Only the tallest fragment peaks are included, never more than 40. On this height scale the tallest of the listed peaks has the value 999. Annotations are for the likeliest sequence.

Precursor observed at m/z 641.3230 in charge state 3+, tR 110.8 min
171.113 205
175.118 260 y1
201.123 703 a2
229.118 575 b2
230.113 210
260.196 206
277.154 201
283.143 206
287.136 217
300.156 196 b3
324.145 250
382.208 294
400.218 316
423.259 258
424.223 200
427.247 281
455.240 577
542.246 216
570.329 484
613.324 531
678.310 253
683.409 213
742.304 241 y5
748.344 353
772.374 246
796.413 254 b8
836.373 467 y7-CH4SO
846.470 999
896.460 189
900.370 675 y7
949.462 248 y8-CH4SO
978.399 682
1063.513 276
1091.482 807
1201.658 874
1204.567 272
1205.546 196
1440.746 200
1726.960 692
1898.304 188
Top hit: DLANPTALLLSAC[Carbamidomethyl]M[Oxidation]M[Oxidation]LR - 90%
Modified residues: carbamidomethylation on C13, oxidation on M14 and oxidation on M15; Precursor error: +0.0 ppm; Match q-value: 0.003; Order not shown by the fragments: D1-L2, N4-L8, S11-A12, C13-L16

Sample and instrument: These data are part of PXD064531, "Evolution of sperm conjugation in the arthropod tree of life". Sample conditions: organism: Cuerna striata; material: spermatostyles (pooled from several males); extract: SDS-PAGE gel slice, in-gel tryptic digest; fraction: gel slice 3. Protease for the digest: trypsin. MS instrument: Orbitrap Fusion Lumos.